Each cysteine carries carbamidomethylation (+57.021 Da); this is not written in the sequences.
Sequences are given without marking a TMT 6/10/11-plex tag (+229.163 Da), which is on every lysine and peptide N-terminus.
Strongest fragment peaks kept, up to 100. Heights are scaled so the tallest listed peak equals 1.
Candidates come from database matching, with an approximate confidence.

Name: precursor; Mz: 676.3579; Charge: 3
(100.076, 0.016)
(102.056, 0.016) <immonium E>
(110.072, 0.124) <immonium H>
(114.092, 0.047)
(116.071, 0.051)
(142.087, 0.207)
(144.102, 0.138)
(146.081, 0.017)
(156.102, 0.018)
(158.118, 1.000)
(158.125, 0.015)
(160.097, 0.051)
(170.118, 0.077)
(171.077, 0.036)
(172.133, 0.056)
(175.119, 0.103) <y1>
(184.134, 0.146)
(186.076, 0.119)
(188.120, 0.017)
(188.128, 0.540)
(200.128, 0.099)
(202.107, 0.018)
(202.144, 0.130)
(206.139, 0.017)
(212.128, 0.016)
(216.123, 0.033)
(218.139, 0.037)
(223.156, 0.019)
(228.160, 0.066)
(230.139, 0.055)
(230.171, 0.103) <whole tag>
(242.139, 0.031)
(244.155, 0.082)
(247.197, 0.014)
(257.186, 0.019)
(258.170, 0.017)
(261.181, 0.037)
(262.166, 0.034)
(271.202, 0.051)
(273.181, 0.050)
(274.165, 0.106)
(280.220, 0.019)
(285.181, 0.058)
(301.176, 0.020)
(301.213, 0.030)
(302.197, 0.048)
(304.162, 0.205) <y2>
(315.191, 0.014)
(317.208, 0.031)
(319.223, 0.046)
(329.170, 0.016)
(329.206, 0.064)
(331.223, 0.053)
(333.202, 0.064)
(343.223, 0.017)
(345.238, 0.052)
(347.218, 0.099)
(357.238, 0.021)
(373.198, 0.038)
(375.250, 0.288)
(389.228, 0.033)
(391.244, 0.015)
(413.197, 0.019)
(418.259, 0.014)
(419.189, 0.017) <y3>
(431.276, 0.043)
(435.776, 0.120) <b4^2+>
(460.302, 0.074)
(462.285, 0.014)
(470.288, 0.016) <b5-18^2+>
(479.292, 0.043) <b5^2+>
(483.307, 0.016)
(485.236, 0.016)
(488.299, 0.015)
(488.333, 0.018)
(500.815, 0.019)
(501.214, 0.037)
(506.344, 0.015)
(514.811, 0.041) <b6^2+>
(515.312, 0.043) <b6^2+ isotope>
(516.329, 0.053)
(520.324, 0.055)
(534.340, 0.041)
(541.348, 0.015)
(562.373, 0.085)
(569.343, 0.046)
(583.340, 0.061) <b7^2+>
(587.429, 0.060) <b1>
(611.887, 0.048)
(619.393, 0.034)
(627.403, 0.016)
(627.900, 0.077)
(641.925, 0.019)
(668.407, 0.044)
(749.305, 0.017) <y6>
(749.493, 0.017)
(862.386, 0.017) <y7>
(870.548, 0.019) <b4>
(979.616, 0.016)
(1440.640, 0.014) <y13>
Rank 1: KPADSAHITNDDER
Assignment confidence: very likely
Mods: only the fixed ones
Theoretical neutral mass: 2026.0485 Da
From protein: Structural maintenance of chromosomes flexible hinge domain-containing protein 1 (Smchd1, Q6P5D8)
Residues: 291-304
Species: Mus musculus
Neutral mass: 2026.052 Da

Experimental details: The analysed material came from Mus musculus. Sample details: strain: C57BL/6 background; material: tibialis anterior muscle; health: mixed: healthy and Duchenne muscular dystrophy models; time: 16 weeks of age; multiplexed genotypes: wild type, mdx, mdx52 (3 mice each); fraction: IEF fraction 67. Digestion enzyme: trypsin. Instrument and fragmentation method: Q Exactive, HCD.